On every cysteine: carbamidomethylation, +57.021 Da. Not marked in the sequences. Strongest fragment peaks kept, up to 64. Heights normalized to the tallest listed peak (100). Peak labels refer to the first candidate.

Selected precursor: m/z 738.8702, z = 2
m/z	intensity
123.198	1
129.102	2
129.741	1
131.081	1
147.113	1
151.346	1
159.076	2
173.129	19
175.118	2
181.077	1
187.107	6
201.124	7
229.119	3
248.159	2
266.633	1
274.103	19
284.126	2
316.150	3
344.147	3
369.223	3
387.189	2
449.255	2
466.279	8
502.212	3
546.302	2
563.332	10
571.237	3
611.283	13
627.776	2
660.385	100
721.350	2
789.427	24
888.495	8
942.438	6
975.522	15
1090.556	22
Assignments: 175.118 (y1), 369.223 (y3), 466.279 (y4), 563.332 (y5), 660.385 (y6), 789.427 (y7), 888.495 (y8), 975.522 (y9), 1090.556 (y10), 159.076 (b2), 274.103 (b3), 387.189 (b4), 502.212 (b5), 449.255 (y4-NH3), 546.302 (y5-NH3), 571.237 (b6-H2O), 131.081 (a2), 187.107 (SV internal), 201.124 (DL-CO internal), 229.119 (DL internal), 316.150 (LDS internal), 344.147 (DLD internal)
Interpretation: SADLDSVEPPPPPR (confident)
Modified residues: none
Molecular formula: C64H101N17O23
Calculated mass: 1475.7256 Da
Intensity explained: 82%
Bonds covered: 11 of 13
Protein's organism: Trichoplusia ni
Measured neutral mass: 1475.726 Da
Order not shown by the fragments: S1-A2

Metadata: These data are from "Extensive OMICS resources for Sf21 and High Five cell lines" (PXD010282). The study covers Spodoptera frugiperda and Trichoplusia ni. Experimental condition: strain: High Five; material: cells; extract: tryptic peptides, high pH reversed-phase prefractionated; method: MaxQuant Andromeda peak list, HCD FTMS. The proteins were cleaved with trypsin. Note that fragments of known charge are reported as if singly charged.